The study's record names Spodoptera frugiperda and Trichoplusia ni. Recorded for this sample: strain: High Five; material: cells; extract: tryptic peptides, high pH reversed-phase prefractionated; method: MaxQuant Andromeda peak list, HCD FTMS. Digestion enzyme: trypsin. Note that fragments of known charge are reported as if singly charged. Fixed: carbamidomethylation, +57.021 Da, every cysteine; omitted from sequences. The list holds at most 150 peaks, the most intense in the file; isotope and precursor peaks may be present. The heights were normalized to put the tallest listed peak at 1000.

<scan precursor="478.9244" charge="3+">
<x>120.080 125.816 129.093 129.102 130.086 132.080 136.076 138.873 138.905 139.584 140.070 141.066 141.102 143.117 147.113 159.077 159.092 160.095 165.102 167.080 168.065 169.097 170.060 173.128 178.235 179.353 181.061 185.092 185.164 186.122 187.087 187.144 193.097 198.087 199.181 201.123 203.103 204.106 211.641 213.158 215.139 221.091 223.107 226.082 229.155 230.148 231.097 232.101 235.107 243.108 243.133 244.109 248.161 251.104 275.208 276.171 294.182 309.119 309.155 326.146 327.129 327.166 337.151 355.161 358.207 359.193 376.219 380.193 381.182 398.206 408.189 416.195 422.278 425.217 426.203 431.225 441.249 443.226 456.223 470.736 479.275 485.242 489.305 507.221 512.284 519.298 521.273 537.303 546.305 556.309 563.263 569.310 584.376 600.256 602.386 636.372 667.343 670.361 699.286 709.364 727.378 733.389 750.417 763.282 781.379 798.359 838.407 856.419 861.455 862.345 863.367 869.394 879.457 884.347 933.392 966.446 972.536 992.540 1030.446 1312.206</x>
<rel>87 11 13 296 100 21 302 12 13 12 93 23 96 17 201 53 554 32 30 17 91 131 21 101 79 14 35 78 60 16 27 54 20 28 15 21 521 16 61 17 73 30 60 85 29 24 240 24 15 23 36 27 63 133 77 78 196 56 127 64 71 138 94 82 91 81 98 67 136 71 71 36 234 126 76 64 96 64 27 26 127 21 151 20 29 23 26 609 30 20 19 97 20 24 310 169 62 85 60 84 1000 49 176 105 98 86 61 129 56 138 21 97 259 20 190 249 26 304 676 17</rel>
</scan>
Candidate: QNTVIENVN[Deamidated]FKK, 99%
Modifications: deamidation on N9 | Formula: C63H103N17O21 | Bond coverage: 10 of 11 | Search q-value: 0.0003 | Observed mass: 1433.751 Da
Peak annotations: 120.080 [F immonium], 129.102 [y1-18], 130.086 [y1-17], 147.113 [y1], 211.641 [y3^2+], 226.082 [b2-17], 243.108 [b2], 275.208 [y2], 326.146 [b3-18], 327.129 [b3-17], 422.278 [y3], 425.217 [b4-18], 426.203 [b4-17], 431.225 [y7-18^2+], 443.226 [b4], 537.303 [y4], 546.305 [y9^2+], 556.309 [b5], 636.372 [y5], 667.343 [b6-18], 733.389 [y6-17], 750.417 [y6], 781.379 [b7-18], 861.455 [y7-18], 879.457 [y7], 992.540 [y8]